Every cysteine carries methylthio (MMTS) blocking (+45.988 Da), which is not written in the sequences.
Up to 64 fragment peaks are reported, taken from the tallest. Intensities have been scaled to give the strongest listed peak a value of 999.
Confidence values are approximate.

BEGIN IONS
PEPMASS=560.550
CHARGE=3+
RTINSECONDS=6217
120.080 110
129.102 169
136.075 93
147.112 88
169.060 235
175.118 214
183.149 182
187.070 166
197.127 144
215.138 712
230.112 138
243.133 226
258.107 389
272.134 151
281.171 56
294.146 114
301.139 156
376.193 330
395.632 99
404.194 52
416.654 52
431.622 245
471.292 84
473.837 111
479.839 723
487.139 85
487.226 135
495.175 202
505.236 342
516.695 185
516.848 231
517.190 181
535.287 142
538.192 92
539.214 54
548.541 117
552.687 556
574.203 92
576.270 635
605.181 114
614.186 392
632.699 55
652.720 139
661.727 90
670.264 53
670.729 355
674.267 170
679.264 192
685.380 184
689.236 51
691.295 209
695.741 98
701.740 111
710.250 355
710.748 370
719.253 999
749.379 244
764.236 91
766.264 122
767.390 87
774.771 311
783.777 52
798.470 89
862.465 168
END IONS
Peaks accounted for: 136.08 -> imm(Y), 175.12 -> y(1), 187.07 -> int(DA), 215.14 -> a(2), 243.13 -> b(2), 272.13 -> y(2)-NH3, 376.19 -> y(3), 479.84 -> y(12)+++, 487.23 -> y(4)-H2O, 505.24 -> y(4), 576.27 -> y(5), 605.18 -> y(10)-H2O++, 614.19 -> y(10)++, 661.73 -> y(11)-H2O++, 670.73 -> y(11)++, 674.27 -> y(6)-NH3, 691.30 -> y(6), 710.25 -> y(12)-H2O++, 710.75 -> y(12)-NH3++, 719.25 -> y(12)++, 774.77 -> y(13)-H2O++, 783.78 -> y(13)++
Candidate peptides:
1) IEPLGYCEDAESNR + a calcium ion in place of two protons (+37.947 Da) (site open)	fairly confident
From protein: PHD finger protein 3 (PHF3, Q92576) | Residues: 396-409 | Protein's organism: Homo sapiens

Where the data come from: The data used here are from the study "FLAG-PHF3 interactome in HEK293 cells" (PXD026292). This sample is of Homo sapiens origin. Digestion was done with trypsin. Instrument and fragmentation method: Q Exactive, HCD.